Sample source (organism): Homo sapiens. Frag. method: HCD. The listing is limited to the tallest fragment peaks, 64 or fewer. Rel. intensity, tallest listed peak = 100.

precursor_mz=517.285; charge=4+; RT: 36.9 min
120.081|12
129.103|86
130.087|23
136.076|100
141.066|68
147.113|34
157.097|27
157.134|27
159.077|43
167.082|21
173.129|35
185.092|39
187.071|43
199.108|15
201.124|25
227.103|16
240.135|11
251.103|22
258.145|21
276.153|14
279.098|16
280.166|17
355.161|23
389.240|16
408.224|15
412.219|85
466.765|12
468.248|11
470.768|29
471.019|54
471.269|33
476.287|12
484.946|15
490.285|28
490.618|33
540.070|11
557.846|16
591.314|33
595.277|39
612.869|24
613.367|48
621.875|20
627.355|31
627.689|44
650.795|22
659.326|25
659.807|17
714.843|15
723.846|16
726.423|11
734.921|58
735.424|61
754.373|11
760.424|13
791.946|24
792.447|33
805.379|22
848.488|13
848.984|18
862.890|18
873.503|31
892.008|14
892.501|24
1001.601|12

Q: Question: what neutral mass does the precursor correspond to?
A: It is 2065.111 Da, since (m/z − 1.00728) × 4 gives that value.

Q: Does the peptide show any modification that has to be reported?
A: Nope.

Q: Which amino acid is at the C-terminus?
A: E, glutamate.

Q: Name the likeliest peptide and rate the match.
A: ADPSLNPEQLKKLQDKIE - 0.98

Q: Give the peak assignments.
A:
412.22: internal-PSLN
735.42: y12++ 13C
734.92: y12++
471.02: y16++++ 13C
613.37: y10-NH3++
627.69: y16+++ 13C
187.07: b2
159.08: a2
490.62: y12+++ 13C
471.27: y16++++ 13C2
792.45: y13++ 13C
627.36: y16+++
873.50: y7
470.77: y16++++
490.29: y12+++
612.87: y10-H2O++
791.95: y13++
355.16: internal-PEQ
621.88: y10++
848.98: y14++ 13C
557.85: y9++
389.24: y3
892.01: y15++
848.49: y14++
1001.60: y8
468.25: internal-PEQL